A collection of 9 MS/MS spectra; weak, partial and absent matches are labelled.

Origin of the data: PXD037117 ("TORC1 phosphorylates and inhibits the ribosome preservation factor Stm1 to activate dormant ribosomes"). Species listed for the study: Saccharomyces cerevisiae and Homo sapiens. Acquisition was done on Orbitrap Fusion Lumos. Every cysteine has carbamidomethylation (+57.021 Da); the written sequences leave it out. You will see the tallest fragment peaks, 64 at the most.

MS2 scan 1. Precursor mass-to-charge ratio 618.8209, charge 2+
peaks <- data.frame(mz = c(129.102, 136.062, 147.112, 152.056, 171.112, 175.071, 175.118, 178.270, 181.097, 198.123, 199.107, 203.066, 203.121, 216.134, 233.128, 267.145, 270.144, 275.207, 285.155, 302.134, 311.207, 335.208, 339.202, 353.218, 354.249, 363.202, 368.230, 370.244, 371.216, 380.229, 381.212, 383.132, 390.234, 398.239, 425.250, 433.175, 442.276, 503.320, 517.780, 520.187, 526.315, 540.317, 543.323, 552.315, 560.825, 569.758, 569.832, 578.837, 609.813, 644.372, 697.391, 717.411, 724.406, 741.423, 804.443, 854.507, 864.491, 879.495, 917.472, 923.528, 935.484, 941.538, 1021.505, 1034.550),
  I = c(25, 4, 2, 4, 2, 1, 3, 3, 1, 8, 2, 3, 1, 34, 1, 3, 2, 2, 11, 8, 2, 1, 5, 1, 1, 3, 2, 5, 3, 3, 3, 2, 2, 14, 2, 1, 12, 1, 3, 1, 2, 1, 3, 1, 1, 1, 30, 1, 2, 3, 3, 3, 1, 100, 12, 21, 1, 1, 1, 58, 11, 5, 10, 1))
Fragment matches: 171.112: internal GI | 175.118: y1 | 198.123: b2-H2O | 199.107: b2-NH3 | 216.134: b2 | 285.155: b3-H3PO4 | 371.216: y7++ | 383.132: b3 | 398.239: b4-H3PO4 | 425.250: y4-NH3 | 442.276: y4 | 543.323: y5 | 569.832: parent-H3PO4++ | 609.813: parent-H2O++ | 644.372: y6 | 697.391: b7-H3PO4 | 741.423: y7 | 854.507: y8 | 923.528: y9-H3PO4 | 1021.505: y9
Rank 1: SKS(ph)LPTTPGIR
Conf.: 98%
Molecular formula: C50H90N15O19P | Calculated mass: 1235.6275 Da | Bonds covered: 7 of 10

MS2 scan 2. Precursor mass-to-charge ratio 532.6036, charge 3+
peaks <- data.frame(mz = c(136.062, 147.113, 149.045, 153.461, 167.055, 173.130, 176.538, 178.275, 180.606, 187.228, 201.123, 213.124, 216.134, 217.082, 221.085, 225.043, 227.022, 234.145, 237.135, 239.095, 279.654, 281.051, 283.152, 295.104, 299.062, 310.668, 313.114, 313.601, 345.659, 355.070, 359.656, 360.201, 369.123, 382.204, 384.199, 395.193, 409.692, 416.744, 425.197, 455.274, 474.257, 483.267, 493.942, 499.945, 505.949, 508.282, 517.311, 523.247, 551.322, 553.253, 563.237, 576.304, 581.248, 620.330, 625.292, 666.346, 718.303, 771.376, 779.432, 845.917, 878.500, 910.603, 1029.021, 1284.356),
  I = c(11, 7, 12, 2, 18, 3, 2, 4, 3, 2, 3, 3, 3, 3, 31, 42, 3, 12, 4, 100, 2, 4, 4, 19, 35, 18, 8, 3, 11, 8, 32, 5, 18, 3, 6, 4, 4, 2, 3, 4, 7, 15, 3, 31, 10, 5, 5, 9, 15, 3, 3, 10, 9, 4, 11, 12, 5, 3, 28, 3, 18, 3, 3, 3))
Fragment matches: 147.113: y1 | 173.130: internal TV-CO | 201.123: internal TV | 216.134: y2-H2O | 234.145: y2 | 237.135: internal VH | 283.152: b3-H3PO4 | 310.668: b6-H3PO4++ | 359.656: b6++ | 360.201: b7-H3PO4++ | 384.199: b4-H3PO4 | 416.744: b8-H3PO4++ | 474.257: b9-H3PO4++ | 483.267: b5-H3PO4 | 499.945: parent-H3PO4+++ | 508.282: y9++ | 523.247: b9++ | 551.322: y5 | 553.253: a5 | 563.237: b5-H2O | 576.304: b11-H3PO4++ | 581.248: b5 | 620.330: b6-H3PO4 | 625.292: b11++ | 666.346: y6 | 718.303: b6 | 779.432: y7 | 878.500: y8
Rank 1: RGS(ph)TVHVIDFGLSK
Conf.: 90%
Also possible: RGST(ph)VHVIDFGLSK (10%)
The site of the modification is ambiguous.
Molecular formula: C67H111N20O23P | Calculated mass: 1594.7869 Da | Bonds covered: 8 of 13

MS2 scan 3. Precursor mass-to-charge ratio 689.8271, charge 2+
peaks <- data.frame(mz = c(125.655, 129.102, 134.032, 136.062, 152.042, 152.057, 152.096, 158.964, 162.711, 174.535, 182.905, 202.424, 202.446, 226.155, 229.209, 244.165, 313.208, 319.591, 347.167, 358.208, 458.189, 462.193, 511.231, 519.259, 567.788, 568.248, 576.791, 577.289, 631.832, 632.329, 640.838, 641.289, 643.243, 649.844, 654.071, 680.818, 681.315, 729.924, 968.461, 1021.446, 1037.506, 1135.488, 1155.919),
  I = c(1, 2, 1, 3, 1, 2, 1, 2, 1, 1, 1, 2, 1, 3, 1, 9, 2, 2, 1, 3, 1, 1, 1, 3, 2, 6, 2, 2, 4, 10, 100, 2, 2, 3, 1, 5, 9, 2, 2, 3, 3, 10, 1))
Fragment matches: -
Rank 1: unidentified

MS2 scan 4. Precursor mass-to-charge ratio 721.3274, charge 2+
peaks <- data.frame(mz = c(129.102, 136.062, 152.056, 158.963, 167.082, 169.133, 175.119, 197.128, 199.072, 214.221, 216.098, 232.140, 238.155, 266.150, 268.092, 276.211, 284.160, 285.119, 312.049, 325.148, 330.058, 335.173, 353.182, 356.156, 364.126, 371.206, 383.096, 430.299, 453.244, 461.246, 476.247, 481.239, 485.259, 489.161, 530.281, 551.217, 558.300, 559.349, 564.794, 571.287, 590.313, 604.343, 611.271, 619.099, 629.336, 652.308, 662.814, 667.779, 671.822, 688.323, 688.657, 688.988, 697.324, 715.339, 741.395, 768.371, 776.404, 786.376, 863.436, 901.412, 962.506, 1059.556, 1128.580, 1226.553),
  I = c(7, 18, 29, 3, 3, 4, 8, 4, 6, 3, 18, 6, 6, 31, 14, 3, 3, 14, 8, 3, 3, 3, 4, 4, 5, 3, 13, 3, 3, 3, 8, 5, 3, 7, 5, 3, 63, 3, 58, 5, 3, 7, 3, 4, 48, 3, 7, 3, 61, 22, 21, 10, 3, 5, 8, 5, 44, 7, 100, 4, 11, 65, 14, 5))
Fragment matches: 169.133: internal PV-CO | 175.119: y1 | 197.128: internal PV | 199.072: b2-NH3 | 216.098: b2 | 232.140: y2 | 266.150: internal PVS-H2O | 284.160: internal PVS | 285.119: b3-H3PO4 | 364.126: internal S(ph)PV | 383.096: b3 | 461.246: y4 | 481.239: b5-H3PO4 | 530.281: y10++ | 558.300: y5 | 564.794: y11-H3PO4++ | 629.336: y6 | 715.339: b7-H3PO4 | 776.404: y7 | 786.376: b8-H3PO4 | 863.436: y8 | 962.506: y9 | 1059.556: y10 | 1128.580: y11-H3PO4 | 1226.553: y11
Rank 1: SQS(ph)PVSFAPTQGR
Conf.: 99%
Molecular formula: C58H93N18O23P | Calculated mass: 1440.6399 Da | Bonds covered: 10 of 12

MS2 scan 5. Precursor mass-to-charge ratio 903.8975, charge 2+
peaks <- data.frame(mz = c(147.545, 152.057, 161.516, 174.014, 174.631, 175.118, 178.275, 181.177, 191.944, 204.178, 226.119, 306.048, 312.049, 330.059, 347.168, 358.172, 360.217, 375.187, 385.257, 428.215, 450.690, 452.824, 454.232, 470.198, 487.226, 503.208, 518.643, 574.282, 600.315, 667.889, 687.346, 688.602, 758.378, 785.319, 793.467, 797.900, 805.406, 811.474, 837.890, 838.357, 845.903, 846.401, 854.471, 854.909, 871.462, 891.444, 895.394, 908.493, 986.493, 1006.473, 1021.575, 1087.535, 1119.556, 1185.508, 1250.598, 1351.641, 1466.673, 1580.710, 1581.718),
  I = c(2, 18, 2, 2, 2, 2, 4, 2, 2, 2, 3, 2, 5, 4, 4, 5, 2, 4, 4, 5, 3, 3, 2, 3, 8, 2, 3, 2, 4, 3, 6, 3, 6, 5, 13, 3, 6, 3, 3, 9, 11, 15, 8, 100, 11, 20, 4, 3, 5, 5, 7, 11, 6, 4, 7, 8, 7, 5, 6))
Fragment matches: 226.119: b2-NH3 | 347.168: y3 | 358.172: b3 | 487.226: y5-H3PO4 | 600.315: y6-H3PO4 | 687.346: y7-H3PO4 | 758.378: y8-H3PO4 | 785.319: y7 | 838.357: b7 | 854.909: parent-H3PO4++ | 871.462: y9-H3PO4 | 986.493: y10-H3PO4 | 1087.535: y11-H3PO4 | 1185.508: y11 | 1250.598: y12-H3PO4 | 1351.641: y13-H3PO4 | 1466.673: y14-H3PO4 | 1580.710: y15-H3PO4 | 1581.718: y15-H3PO4 isotope
Rank 1: KNDTYTDLASIAS(ph)GRD
Conf.: 95%
Molecular formula: C71H116N21O32P | Calculated mass: 1805.7833 Da | Bonds covered: 5 of 15

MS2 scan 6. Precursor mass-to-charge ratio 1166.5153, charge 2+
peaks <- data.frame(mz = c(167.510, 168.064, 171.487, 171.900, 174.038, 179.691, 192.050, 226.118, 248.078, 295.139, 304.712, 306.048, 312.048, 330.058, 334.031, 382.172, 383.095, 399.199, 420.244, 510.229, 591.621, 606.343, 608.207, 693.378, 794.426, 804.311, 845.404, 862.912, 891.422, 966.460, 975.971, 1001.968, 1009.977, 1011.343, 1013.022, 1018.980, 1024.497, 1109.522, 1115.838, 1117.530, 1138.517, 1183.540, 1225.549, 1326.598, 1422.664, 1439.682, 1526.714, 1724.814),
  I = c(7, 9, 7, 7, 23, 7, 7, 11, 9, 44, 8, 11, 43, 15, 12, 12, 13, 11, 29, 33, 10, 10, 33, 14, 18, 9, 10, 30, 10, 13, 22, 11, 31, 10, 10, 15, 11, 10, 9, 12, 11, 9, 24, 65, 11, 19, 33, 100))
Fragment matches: 226.118: internal PQ | 382.172: b4-H3PO4 | 383.095: b3 | 420.244: y4 | 510.229: b5-H3PO4 | 606.343: y6 | 608.207: b5 | 693.378: y7 | 794.426: y8 | 862.912: y17++ | 966.460: y19-H2O++ | 1009.977: y20-H3PO4++ | 1117.530: parent-H3PO4++ | 1138.517: y11 | 1225.549: y12 | 1326.598: y13 | 1422.664: y14-NH3 | 1439.682: y14 | 1526.714: y15 | 1724.814: y17
Rank 1: TNS(ph)PQPTSLTSDNDTSSVTTAK
Conf.: 95%
Molecular formula: C90H151N26O44P | Calculated mass: 2331.0115 Da | Bonds covered: 11 of 21

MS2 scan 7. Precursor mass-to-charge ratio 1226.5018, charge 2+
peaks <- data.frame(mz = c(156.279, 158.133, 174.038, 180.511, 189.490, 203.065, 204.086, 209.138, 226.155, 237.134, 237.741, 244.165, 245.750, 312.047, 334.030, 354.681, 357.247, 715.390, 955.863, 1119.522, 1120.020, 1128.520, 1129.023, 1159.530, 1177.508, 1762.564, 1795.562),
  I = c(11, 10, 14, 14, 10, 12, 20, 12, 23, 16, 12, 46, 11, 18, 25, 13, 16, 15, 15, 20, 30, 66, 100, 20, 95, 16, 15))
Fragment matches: -
Rank 1: unidentified

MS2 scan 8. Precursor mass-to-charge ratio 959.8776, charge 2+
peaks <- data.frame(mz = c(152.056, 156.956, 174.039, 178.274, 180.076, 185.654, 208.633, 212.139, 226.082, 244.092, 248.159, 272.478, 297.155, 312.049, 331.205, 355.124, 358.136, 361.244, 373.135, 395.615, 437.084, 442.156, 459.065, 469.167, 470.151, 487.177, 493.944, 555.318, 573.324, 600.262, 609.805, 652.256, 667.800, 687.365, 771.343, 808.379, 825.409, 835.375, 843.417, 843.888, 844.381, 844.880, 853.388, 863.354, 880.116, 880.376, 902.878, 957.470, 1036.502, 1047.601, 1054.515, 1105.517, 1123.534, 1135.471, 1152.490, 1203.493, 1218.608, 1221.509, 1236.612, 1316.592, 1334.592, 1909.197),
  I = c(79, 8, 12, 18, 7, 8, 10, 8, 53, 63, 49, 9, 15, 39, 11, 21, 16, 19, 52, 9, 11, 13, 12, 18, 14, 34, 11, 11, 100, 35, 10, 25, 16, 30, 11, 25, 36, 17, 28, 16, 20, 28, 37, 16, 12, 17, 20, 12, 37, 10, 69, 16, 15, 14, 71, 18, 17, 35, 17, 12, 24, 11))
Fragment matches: 226.082: b2-H2O | 244.092: b2 | 248.159: y2 | 355.124: b3-H2O | 358.136: internal NEN | 361.244: y3 | 373.135: b3 | 469.167: b4-H2O | 470.151: b4-NH3 | 487.177: b4 | 555.318: y5-H2O | 573.324: y5 | 600.262: b5 | 667.800: y12-H3PO4++ | 687.365: y6 | 843.417: y8-H3PO4 | 880.376: b8-H3PO4 | 957.470: y9-H3PO4 | 1054.515: y10-H3PO4 | 1135.471: y10-NH3 | 1152.490: y10 | 1221.509: y11-H3PO4 | 1334.592: y12-H3PO4
Rank 1: (ac)-SNENLS(ph)PNSS(ph)NPDLTK
Conf.: 50%
Also possible: (ac)-SNENLS(ph)PNS(ph)SNPDLTK (50%)
The site of the modification is ambiguous.

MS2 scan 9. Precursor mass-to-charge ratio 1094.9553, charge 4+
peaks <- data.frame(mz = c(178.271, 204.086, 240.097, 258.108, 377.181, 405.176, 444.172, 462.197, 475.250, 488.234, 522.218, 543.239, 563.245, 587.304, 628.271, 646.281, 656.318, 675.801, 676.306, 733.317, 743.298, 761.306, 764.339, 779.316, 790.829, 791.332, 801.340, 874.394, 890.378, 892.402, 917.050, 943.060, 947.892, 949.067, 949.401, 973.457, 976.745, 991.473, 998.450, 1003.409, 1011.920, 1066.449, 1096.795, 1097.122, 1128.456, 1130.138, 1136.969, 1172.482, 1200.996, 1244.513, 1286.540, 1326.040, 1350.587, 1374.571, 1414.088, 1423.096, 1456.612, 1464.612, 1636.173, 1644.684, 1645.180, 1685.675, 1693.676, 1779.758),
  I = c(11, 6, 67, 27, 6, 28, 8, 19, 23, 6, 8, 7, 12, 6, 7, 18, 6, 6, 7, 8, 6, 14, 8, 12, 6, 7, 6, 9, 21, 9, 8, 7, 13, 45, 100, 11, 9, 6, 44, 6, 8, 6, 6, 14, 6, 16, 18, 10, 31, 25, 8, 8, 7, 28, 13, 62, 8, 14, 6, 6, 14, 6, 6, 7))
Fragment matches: 240.097: b2-H2O | 258.108: b2 | 377.181: a3 | 405.176: b3 | 462.197: b4 | 475.250: y5 | 563.245: b5 | 646.281: b6-H2O | 675.801: y13++ | 676.306: y13++ isotope | 733.317: y14++ | 761.306: b7-H2O | 764.339: y8 | 779.316: b7 | 790.829: y15++ | 791.332: y15++ isotope | 874.394: b8-H2O | 890.378: y17++ | 892.402: b8 | 947.892: y18++ | 949.067: y27+++ | 949.401: y27+++ isotope | 973.457: b9-H2O | 991.473: b9 | 998.450: y10 | 1003.409: y19-NH3++ | 1011.920: y19++ | 1128.456: y21-NH3++ | 1136.969: y21++ | 1172.482: y22++ | 1200.996: y23++ | 1244.513: y24++ | 1326.040: y25++ | 1374.571: y26++ | 1414.088: y27-H2O++ | 1423.096: y27++ | 1464.612: y28-H3PO4++ | 1644.684: y32-H3PO4++ | 1645.180: y32-H3PO4++ isotope | 1693.676: y32++ | 1779.758: y17
Rank 1: (ac)-SQFGTTDIVSGSET(ph)PPYSGASYQDAQDDNTHPHSSDAGAEK
Conf.: 70%
Also possible: (ac)-SQFGTTDIVSGS(ph)ETPPYSGASYQDAQDDNTHPHSSDAGAEK (20%); (ac)-SQFGTTDIVS(ph)GSETPPYSGASYQDAQDDNTHPHSSDAGAEK (5%)
The site of the modification is ambiguous.